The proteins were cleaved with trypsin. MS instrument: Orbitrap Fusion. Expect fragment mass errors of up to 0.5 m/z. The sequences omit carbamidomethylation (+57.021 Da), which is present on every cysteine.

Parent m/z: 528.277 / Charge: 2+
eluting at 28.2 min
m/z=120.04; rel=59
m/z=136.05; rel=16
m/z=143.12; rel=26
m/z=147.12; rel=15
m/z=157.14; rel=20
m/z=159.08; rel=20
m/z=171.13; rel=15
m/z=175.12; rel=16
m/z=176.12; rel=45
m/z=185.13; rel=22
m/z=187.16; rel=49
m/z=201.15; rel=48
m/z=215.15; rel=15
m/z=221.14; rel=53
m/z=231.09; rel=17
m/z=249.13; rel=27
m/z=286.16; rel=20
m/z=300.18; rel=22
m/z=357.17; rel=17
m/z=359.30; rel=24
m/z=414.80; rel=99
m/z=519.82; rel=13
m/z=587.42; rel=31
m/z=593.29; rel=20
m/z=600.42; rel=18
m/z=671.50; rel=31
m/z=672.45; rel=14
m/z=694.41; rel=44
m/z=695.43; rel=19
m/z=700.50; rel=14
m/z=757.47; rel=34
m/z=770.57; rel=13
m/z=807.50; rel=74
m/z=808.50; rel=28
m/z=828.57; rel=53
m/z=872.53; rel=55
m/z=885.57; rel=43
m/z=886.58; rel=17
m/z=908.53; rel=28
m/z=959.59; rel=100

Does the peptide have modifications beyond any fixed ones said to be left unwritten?
No, none.

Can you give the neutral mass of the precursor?
1054.539 Da, the result of (m/z minus 1.00728) times 2.

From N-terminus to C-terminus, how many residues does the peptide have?
Its length is 9 residues.

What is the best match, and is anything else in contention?
FTLTSDMIK
Reliability: 0.99

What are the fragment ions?
807.50 y7+; 221.14 a2+; 694.41 y6+; 908.53 y8+; 808.50 y7+ 13C; 249.13 b2+; 593.29 y5+; 695.43 y6+ 13C; 231.09 b2-H2O+; 147.12 y1+

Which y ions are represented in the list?
y1, y5, y6, y7 and y8.